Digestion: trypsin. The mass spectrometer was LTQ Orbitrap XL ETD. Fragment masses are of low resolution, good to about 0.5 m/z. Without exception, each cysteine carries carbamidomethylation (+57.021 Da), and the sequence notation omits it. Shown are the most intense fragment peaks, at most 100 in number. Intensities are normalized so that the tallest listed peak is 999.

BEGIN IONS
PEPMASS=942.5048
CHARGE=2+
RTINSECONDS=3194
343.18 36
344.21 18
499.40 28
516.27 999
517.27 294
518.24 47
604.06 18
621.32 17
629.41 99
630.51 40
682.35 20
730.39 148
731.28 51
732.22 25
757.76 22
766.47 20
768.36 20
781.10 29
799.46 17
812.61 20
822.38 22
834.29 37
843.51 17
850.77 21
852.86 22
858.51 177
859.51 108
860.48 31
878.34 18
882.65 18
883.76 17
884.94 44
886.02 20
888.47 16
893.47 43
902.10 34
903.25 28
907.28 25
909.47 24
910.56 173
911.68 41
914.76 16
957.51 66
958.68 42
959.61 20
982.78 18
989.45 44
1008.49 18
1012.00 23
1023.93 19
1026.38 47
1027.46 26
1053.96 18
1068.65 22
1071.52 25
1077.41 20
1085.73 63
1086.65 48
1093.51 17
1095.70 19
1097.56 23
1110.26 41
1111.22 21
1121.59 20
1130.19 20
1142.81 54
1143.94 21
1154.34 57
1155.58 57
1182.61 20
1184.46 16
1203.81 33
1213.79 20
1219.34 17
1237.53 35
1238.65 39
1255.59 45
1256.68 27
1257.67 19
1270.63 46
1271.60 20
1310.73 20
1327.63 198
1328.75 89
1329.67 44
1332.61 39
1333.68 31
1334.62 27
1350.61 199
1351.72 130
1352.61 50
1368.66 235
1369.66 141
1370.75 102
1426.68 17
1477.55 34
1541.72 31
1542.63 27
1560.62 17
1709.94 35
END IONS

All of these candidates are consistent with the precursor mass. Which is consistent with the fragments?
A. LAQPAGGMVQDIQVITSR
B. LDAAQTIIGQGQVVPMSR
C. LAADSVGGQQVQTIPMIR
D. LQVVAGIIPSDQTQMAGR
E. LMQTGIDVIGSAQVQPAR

Option C. b and y ions that find a matching peak: 4 for A, 7 for B, 19 for C, 5 for D and 7 for E.

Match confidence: 99%
Annotation: 516.27 y4, 629.41 y5, 730.39 y6, 858.51 y7, 957.51 y8, 1270.63 y11, 1327.63 y12, 1026.38 b11, 1255.59 b13, 1368.66 b14, 1709.94 b17, 909.47 b10-H2O, 1008.49 b11-H2O, 1237.53 b13-H2O, 1238.65 b13-NH3, 1350.61 b14-H2O, 343.18 a4, 517.27 y4+i, 630.51 y5+i, 731.28 y6+i, 859.51 y7+i, 958.68 y8+i, 1027.46 b11+i, 1256.68 b13+i, 1271.60 y11+i, 1328.75 y12+i, 1351.72 b14-H2O+i, 1369.66 b14+i